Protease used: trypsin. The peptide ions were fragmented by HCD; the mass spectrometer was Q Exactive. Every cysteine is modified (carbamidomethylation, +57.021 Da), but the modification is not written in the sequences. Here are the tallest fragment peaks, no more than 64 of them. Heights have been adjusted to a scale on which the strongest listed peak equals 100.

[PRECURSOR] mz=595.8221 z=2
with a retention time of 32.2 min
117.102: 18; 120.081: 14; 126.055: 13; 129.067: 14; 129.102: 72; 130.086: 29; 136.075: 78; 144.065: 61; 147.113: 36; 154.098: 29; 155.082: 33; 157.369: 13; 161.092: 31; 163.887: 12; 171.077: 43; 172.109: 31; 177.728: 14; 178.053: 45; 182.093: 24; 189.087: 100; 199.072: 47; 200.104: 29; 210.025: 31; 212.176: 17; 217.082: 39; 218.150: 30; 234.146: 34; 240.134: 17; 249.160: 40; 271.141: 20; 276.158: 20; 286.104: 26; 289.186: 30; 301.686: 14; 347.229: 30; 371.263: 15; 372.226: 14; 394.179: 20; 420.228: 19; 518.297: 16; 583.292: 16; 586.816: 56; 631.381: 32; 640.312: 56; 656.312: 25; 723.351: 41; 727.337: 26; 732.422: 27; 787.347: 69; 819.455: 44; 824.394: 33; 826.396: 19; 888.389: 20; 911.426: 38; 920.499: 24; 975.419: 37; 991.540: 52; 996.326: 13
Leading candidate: QAATSTANVLSK (0.99)
Modifications: none | Formula: C49H87N15O19 | Monoisotopic mass: 1189.6303 Da | Precursor mass error: -0.5 ppm
Matched peaks:
  147.11 y1 +K
  234.15 y2 +S
  347.23 y3 +L
  631.38 y6 +ANV
  732.42 y7 +T
  819.46 y8 +S
  920.50 y9 +T
  991.54 y10 +A
  200.10 b2 +QA
  271.14 b3 +A
  129.10 y1-H2O
  130.09 y1-NH3
  182.09 b2-H2O
  727.34 b8-H2O
  826.40 b9-H2O
  172.11 a2
  586.82 precursor-H2O²⁺
Apparently also in the isolation window: DTSTM(ox)GYMAAK [z=2] - b2 217.08, y2 218.15, y3 289.19, y4 420.23, y5 583.29, y6 640.31, y7 787.35